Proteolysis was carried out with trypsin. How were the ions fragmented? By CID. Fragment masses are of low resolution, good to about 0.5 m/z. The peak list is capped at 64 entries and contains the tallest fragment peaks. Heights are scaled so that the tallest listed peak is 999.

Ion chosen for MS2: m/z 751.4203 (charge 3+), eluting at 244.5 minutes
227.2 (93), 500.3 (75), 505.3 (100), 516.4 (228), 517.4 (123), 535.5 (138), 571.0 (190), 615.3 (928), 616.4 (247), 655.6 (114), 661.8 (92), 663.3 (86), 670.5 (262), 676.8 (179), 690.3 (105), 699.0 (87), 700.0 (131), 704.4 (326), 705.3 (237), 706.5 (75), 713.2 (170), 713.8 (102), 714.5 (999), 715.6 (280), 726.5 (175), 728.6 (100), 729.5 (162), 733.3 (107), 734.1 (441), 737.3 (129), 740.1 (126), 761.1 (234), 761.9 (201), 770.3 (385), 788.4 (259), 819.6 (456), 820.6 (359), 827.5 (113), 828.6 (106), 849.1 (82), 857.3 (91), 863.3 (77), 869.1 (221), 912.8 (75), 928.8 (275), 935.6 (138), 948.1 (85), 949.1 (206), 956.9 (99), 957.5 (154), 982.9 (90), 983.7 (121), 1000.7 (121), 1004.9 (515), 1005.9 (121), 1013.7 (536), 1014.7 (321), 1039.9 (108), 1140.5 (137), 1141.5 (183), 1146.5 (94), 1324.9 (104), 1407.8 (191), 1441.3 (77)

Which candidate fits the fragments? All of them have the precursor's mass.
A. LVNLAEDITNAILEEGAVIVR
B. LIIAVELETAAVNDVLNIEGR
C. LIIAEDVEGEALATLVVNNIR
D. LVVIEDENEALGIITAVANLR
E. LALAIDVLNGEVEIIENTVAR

Best fit: C
Matched b and y ions by option: 0 for A, 4 for B, 13 for C, 5 for D and 1 for E.

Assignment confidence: almost certain, 99%
Annotated peaks: b2 = 227.2 | y9^2 = 500.3 | y4 = 516.4 | b10^2 = 535.5 | b11^2 = 571.0 | y5 = 615.3 | y5 isotope = 616.4 | b6 = 655.6 | b13^2 = 663.3 | b14-H2O^2 = 704.4 | b14^2 = 713.8 | y6 = 714.5 | y6 isotope = 715.6 | b15-H2O^2 = 761.1 | b15^2 = 770.3 | b16^2 = 819.6 | y7 = 827.5 | y16^2 = 857.3 | b17^2 = 869.1 | y8 = 928.8 | y18^2 = 956.9 | y19^2 = 1013.7 | b20^2 = 1039.9 | b11 = 1140.5 | b13 = 1324.9 | b14-H2O = 1407.8